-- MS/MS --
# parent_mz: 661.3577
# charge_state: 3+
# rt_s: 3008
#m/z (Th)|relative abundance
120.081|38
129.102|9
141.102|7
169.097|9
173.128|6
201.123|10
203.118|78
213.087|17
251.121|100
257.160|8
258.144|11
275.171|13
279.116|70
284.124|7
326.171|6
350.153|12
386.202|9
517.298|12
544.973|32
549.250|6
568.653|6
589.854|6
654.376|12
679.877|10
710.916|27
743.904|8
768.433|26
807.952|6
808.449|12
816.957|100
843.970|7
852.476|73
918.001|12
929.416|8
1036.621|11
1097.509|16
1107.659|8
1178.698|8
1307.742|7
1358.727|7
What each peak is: 275.171: y2; 517.298: y4; 1036.621: y8; 1107.659: y9; 1178.698: y10; 589.854: y10^2; 1307.742: y11; 654.376: y11^2; 710.916: y12^2; 768.433: y13^2; 816.957: y14^2; 544.973: y14^3; 852.476: y15^2; 568.653: y15^3; 918.001: y16^2; 279.116: b2; 350.153: b3; 129.102: y1-H2O; 257.160: y2-H2O; 258.144: y2-NH3; 386.202: y3-H2O; 807.952: y14-H2O^2; 808.449: y14-NH3^2; 843.970: y15-NH3^2; 251.121: a2; 141.102: internal AP-CO; 169.097: internal AP; 213.087: internal PD; 284.124: internal APD; 326.171: internal PDI; 120.081: imm. F
Sequence: FMAPDIEAAHRLLLEQK (near certain)
Intensity explained: 82% | Bonds covered: 11 of 16 | Source protein: Histidine ammonia-lyase (HAL, P42357) | Protein positions: 595-611 | Taxon: Homo sapiens | Residues the ladder does not order: H10-L13, L14-E15, Q16-K17

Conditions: This one is from Homo sapiens. The digestion used trypsin. The peptide ions were fragmented by HCD.